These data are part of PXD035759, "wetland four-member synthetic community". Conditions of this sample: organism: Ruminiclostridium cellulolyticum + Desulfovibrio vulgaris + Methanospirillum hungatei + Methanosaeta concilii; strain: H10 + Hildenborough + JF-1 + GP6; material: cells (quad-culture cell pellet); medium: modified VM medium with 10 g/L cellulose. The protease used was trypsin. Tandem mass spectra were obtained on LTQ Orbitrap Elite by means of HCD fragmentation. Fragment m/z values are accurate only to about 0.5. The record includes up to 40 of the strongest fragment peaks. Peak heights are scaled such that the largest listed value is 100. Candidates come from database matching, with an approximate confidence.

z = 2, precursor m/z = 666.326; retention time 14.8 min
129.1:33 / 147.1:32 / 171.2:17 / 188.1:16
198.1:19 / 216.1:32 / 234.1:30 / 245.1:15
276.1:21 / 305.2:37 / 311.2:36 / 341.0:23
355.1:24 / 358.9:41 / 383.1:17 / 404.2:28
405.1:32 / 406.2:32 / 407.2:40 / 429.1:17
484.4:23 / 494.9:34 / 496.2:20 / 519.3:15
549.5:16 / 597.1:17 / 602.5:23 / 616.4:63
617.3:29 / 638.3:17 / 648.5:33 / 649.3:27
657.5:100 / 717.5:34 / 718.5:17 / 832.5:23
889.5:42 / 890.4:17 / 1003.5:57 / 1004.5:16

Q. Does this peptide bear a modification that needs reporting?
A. None.

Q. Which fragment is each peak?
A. y1+ +K 147.1 | y2+ +S 234.1 | y3+ +A 305.2 | y4+ +V 404.2 | y5+ +D 519.3 | y6+ +P 616.4 | y7+ +T 717.5 | y8+ +D 832.5 | y9+ +G 889.5 | y10+ +N 1003.5 | y12++ +SI 602.5 | b2+ +QS 216.1 | y1-H2O+ 129.1 | b2-H2O+ 198.1 | b3-H2O+ 311.2 | a2+ 188.1 | precursor-H2O++ 657.5 | y6+ 13C 617.3 | y7+ 13C 718.5 | y9+ 13C 890.4 | y10+ 13C 1004.5

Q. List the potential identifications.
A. QSINGDTPDVASK (very high)

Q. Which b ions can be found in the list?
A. b2.

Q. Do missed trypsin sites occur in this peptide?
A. There are none.